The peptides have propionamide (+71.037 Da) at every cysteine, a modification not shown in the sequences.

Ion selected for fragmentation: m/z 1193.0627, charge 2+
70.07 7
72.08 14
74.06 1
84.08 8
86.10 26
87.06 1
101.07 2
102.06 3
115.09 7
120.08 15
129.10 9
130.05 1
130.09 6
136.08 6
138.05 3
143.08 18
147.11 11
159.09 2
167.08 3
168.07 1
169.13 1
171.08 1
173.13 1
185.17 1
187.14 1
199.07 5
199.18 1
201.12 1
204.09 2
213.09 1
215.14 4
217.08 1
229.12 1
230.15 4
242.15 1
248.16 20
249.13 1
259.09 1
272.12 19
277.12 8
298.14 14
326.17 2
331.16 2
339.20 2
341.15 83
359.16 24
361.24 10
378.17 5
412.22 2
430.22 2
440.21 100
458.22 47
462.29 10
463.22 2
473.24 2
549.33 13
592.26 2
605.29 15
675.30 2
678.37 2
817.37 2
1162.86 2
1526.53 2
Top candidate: [Carbamyl]-VESVFETLVEDSAEEESTLTK 0.90
Mods: carbamylation on the N-terminus | Elemental formula: C101H161N23O43 | Theoretical neutral mass: 2384.1119 Da | Precursor mass error: -0.4 ppm | Bond coverage: 11 of 20 | From protein: Hypoxia up-regulated protein 1 (HYOU1, Q9Y4L1) | Protein's organism: Homo sapiens | Residues whose order the peaks leave open: E6-E15
Fragment assignments: 440.21 b4-H2O | 341.15 b3-H2O | 458.22 b4 | 86.10 immonium L/I | 359.16 b3 | 248.16 y2 | 272.12 b2 | 143.08 b1 | 120.08 immonium F | 605.29 b5 | 72.08 immonium V | 549.33 y5 | 147.11 y1 | 361.24 y3 | 462.29 y4 | 129.10 y1-H2O | 277.12 internal-FE | 84.08 immonium K-NH3 | 115.09 a1 | 130.09 y1-NH3 | 199.07 internal-ES-H2O | 378.17 internal-FET | 215.14 internal-TL | 230.15 y2-H2O | 102.06 immonium E | 817.37 b7-H2O | 678.37 y6 | 331.16 a3 | 463.22 internal-ESVF | 229.12 internal-VE | 217.08 internal-ES | 187.14 internal-TL-CO | 201.12 internal-VE-CO | 249.13 internal-FE-CO | 74.06 immonium T | 259.09 internal-EE

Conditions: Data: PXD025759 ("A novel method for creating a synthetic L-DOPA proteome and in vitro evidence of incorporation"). The sample analysed here came from Homo sapiens. The sample: strain: SH-SY5Y; material: cell lysate tryptic digest (pooled, untreated cells); treatment: tyrosinase conversion; dose: tyrosinase:peptide 1:1. Enzyme: trypsin. Spectra were acquired on Q Exactive.